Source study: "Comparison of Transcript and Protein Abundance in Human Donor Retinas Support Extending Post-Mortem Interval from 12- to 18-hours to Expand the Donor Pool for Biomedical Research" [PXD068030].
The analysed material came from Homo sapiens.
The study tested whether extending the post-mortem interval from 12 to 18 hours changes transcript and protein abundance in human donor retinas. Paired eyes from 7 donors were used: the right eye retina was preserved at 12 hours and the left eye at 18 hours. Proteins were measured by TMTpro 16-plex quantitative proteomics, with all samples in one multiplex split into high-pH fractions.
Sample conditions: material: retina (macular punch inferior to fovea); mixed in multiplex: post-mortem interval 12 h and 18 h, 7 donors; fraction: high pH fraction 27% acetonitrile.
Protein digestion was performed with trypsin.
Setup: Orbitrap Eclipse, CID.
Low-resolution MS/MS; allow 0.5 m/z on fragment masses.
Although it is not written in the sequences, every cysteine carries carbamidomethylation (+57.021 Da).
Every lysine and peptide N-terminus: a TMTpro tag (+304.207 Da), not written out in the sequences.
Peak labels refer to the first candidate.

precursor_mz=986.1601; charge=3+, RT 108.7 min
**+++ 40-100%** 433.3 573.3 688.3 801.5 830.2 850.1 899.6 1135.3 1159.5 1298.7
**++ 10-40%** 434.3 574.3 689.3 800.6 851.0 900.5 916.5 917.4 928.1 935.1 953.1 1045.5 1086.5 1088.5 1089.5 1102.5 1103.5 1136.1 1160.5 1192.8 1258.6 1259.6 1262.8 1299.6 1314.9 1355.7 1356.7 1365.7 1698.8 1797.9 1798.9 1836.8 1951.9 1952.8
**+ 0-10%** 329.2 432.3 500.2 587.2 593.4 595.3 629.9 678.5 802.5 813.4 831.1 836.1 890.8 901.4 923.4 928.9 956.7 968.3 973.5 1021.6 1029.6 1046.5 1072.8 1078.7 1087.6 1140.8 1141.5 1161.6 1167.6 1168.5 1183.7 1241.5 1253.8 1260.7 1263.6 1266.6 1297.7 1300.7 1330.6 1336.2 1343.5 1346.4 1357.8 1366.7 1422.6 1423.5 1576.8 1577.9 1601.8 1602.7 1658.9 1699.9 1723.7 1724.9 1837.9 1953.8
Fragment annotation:
y3 +GPR	329.2
y5 +PF	573.3
y6 +D	688.3
y8 +DL	916.5
y9 +E	1045.5
y10 +G	1102.5
y11 +G	1159.5
y12 +V	1258.6
y12^2	629.9
y15 +PFV	1601.8
y16 +G	1658.9
y16^2	830.2
y18^2 +PL	935.1
y20^2 +CD	1072.8
y23^2 +PPW	1262.8
b1 +Q	433.3
b4 +PPW	813.4
b5 +C	973.5
b6 +D	1088.5
b8 +PL	1298.7
b9 +G	1355.7
b9^2	678.5
b12 +PFV	1698.8
b12^2	850.1
b13 +V	1797.9
b13^2	899.6
b14^2 +G	928.1
b15^2 +G	956.7
b17^2 +ED	1078.7
b18^2 +L	1135.3
b19^2 +D	1192.8
b21^2 +PF	1314.9
y11-18	1141.5
b7-18	1167.6
b19-18^2	1183.7
y7 or y15^2	801.5
b20^2 or y12-17	1241.5
b1 13C	434.3
y5 13C	574.3
y6 13C	689.3
y8 13C	917.4
y9 13C	1046.5
b6 13C	1089.5
y10 13C	1103.5
y11 13C	1160.5
y12 13C	1259.6
b8 13C	1299.6
b9 13C	1356.7
y15 13C	1602.7
b12 13C	1699.9
b13 13C	1798.9
Candidates:
1) QPPWCDPLGPFVVGGEDLDPFGPR (high, 99%)
Modifications: only the fixed ones; Formula: C130[13C]7H199N31[15N]2O38S; Theoretical neutral mass: 2955.4550 Da; Precursor error: +1.2 ppm; Share of listed intensity explained: 76%; Cleavages seen: 15 of 23; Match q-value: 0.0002; Taxon: Homo sapiens; Observed mass: 2955.458 Da; Order not fixed by the main ion series: P2-W4, P7-L8, P10-V12, P20-F21, G22-R24